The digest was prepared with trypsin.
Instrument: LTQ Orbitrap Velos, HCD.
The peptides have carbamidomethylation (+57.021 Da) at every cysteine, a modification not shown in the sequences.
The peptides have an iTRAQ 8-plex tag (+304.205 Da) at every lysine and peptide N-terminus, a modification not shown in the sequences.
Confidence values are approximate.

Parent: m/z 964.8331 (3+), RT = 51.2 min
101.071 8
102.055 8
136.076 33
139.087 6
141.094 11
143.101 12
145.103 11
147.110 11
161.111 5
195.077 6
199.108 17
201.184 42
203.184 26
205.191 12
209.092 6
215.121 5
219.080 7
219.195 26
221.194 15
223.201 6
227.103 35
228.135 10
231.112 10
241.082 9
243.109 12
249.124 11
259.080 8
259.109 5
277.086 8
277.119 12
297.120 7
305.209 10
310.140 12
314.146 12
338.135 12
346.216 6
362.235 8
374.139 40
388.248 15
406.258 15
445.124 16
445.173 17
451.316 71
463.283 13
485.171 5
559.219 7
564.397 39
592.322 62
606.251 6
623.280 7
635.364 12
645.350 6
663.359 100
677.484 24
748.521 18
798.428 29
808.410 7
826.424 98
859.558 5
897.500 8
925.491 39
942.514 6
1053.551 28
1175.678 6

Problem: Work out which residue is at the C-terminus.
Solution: Lysine, written K.

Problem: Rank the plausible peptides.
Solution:
* TGEAYVQFEEPEM(+15.99)ANQALLK: 99%

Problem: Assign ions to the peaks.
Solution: {"451.316": "y1", "564.397": "y2", "677.484": "y3", "748.521": "y4", "406.258": "b1", "463.283": "b2", "592.322": "b3", "663.359": "b4", "826.424": "b5", "925.491": "b6", "1053.551": "b7", "859.558": "y5-17", "645.350": "b4-18", "808.410": "b5-18", "635.364": "a4", "798.428": "a5", "897.500": "a6", "199.108": "int. EP-28", "209.092": "int. EP-18", "219.080": "int. M(+15.99)A", "227.103": "int. EP", "228.135": "int. VQ", "243.109": "int. NQ", "249.124": "int. FE-28", "259.109": "int. FE-18", "277.086": "int. EM(+15.99)", "277.119": "int. FE", "314.146": "int. ANQ", "374.139": "int. PEM(+15.99)", "445.173": "int. PEM(+15.99)A", "559.219": "int. PEM(+15.99)AN", "101.071": "Imm-Q", "102.055": "Imm-E", "136.076": "Imm-Y", "305.209": "tag ion"}